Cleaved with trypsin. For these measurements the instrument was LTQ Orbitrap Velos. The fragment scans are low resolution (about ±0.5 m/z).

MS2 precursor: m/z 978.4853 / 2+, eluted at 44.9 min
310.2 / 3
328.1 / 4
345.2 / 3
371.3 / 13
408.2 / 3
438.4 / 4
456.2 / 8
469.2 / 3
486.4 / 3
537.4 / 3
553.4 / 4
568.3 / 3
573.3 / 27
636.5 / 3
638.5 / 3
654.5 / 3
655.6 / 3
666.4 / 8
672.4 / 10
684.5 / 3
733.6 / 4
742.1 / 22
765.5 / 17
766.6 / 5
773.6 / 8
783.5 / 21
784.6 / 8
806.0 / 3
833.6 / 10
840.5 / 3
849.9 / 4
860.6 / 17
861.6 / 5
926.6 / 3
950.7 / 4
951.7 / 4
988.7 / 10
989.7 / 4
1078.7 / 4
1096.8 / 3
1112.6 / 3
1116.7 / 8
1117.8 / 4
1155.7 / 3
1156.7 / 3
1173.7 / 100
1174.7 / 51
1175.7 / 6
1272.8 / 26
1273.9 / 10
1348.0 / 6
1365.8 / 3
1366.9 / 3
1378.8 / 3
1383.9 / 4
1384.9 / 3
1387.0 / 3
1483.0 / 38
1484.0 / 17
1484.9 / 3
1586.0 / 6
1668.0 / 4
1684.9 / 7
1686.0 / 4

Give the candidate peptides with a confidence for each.
EESQPLVGQQSTVSDVPR
P(correct): 0.99

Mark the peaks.
371.3 -> y3+ | 456.2 -> b4-H2O+ | 486.4 -> y4+ | 553.4 -> b5-H2O+ | 573.3 -> y5+ | 654.5 -> y6-H2O+ | 666.4 -> b6-H2O+ | 672.4 -> y6+ | 684.5 -> b6+ | 742.1 -> y14++ | 765.5 -> b7-H2O+ | 773.6 -> y7+ | 783.5 -> b7+ | 784.6 -> b7+ isotope | 806.0 -> y15++ | 840.5 -> b8+ | 860.6 -> y8+ | 861.6 -> y8+ isotope | 950.7 -> b9-H2O+ | 988.7 -> y9+ | 989.7 -> y9+ isotope | 1078.7 -> b10-H2O+ | 1116.7 -> y10+ | 1117.8 -> y10+ isotope | 1156.7 -> y11-NH3+ | 1173.7 -> y11+ | 1174.7 -> y11+ isotope | 1272.8 -> y12+ | 1273.9 -> y12+ isotope | 1365.8 -> b13-H2O+ | 1366.9 -> b13-NH3+ | 1383.9 -> b13+ | 1384.9 -> b13+ isotope | 1483.0 -> y14+ | 1484.0 -> y14+ isotope | 1586.0 -> b15+ | 1668.0 -> b16-NH3+ | 1684.9 -> b16+ | 1686.0 -> b16+ isotope